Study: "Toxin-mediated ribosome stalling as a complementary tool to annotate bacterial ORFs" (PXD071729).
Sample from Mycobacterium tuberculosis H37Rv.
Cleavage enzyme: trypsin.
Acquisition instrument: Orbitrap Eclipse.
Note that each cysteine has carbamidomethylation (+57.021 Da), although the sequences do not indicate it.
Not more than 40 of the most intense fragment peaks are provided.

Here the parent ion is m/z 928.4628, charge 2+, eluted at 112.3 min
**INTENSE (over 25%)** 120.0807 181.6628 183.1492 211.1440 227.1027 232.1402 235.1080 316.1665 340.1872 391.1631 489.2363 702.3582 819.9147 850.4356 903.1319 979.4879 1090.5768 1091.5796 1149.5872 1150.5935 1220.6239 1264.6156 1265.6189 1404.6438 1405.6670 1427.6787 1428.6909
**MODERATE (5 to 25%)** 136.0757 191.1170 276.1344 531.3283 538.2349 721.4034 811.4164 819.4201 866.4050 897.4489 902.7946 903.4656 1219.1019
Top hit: AFPLYDGLEEW(kyn)SLVGR (probable)
Monoisotopic mass: 1854.9152 Da
Precursor mass error: -2.2 ppm
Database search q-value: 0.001
From protein: Serine hydroxymethyltransferase 1 (glyA1, P9WGI9)
Protein positions: 423-438
Precursor neutral mass: 1854.911 Da
Residues whose order the peaks leave open: A1-F2, G7-L8, S12-V14, G15-R16
What each peak is: imm. F 120.0807, imm. Y 136.0757, a2 191.1170, y2 232.1402, b3 316.1665, internal PLYD 489.2363, y5 531.3283, y6 721.4034, y14 2+ 819.4201, y7 850.4356, y8 979.4879, y10 1149.5872, y10 iso1 1150.5935, y11 1264.6156, y12 1427.6787